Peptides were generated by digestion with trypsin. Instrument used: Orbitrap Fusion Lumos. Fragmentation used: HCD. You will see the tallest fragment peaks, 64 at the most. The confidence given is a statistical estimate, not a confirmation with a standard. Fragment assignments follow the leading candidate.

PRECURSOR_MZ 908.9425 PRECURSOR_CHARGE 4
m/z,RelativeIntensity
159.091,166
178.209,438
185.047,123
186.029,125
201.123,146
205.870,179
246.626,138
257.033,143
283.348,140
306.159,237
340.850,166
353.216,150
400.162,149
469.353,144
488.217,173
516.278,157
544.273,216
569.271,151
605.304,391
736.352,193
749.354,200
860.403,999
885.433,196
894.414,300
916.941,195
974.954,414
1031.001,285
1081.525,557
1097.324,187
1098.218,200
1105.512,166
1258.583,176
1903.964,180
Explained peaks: a2 201.123, b6-NH3(2+) 306.159, y5 605.304, b13(2+) 736.352, y15(2+) 860.403, b8 885.433, y16(2+) 916.941, y18(2+) 1031.001, y19(2+) 1081.525, b11 1258.583
Top candidate: EVDGVKQEPFENVTIDIPEESQGKVMEEMGLR (confidence 60%)